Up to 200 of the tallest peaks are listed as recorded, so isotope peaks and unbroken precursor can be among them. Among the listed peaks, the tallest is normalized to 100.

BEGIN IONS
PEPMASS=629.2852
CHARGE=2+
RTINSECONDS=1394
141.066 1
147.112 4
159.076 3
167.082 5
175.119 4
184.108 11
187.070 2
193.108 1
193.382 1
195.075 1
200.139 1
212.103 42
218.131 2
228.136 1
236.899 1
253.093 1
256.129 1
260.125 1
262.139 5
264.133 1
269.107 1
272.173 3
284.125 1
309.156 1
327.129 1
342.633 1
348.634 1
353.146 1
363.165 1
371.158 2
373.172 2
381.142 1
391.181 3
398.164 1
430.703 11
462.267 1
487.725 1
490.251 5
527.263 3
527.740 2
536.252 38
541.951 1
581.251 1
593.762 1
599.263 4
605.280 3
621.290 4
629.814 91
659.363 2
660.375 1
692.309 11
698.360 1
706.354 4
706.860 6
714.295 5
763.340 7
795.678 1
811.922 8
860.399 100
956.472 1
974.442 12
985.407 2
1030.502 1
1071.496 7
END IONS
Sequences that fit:
1) ADPNPASDVEDK, probability 0.99
Mods: none
Formula: C51H80N14O23
Error: +3.0 ppm
Cleavages seen: 11 of 11
Stretches of unproven order: none
Fragment matches: y1 at 147.11; y2 at 262.14; y3 at 391.18; y4 at 490.25; y5 at 605.28; y6 at 692.31; y7 at 763.34; y8 at 860.40; y8 2+ at 430.70; y9 at 974.44; y9 2+ at 487.73; y10 at 1071.50; y10 2+ at 536.25; y11 2+ at 593.76; b2 at 187.07; b3 at 284.13; b4 at 398.16; y3-H2O at 373.17; y10-NH3 2+ at 527.74; b4-NH3 at 381.14; a2 at 159.08; a3 at 256.13; int. PN-CO at 184.11; int. PN at 212.10; int. PNP at 309.16; int. DPN at 327.13; int. PASD at 371.16; int. PASDVE at 599.26

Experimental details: The sample is from Arabidopsis thaliana. Protein cleavage by trypsin.